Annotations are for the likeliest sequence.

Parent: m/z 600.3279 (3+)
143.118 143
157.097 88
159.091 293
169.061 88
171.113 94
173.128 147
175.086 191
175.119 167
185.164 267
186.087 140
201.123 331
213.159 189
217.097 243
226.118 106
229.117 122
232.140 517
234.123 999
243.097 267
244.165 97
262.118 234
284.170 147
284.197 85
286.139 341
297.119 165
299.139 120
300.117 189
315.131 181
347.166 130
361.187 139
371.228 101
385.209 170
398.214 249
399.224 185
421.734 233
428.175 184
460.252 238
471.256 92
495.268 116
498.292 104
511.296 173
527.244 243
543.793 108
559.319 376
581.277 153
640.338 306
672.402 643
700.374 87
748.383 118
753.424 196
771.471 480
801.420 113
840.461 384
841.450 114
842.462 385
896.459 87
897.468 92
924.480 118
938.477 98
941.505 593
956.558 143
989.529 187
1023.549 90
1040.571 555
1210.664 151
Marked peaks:
- 234.123: a2
- 941.505: y8
- 1040.571: y9
- 840.461: y7
- 286.139: DIG internal
- 640.338: y5
- 398.214: y3
- 262.118: b2
- 753.424: y6
- 399.224: DIGI internal
- 511.296: y4
- 385.209: VDIG internal
- 1210.664: y11
- 284.170: y2
- 361.187: b3
- 924.480: y8-NH3
- 841.450: b8-NH3
- 371.228: GIVT internal
- 471.256: y8++
- 1023.549: y9-NH3
- 284.197: IGI internal
Call: NFVDIGIVTSIEINHK (confidence 0.99)
Modified residues: none
Molecular formula: C81H131N21O25
Mass error: -0.3 ppm
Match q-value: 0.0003
Residues the ladder does not order: N1-F2, D4-I5, G6-I7, H15-K16

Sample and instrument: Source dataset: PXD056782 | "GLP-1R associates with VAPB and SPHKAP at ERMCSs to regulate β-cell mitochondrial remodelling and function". Sample source (organism): Rattus norvegicus. Recorded for this sample: material: beta cell line (insulinoma cells); extract: anti-FLAG co-immunoprecipitate, on-bead tryptic digest. For digestion, trypsin was used. Recorded with HCD fragmentation (instrument: Q Exactive).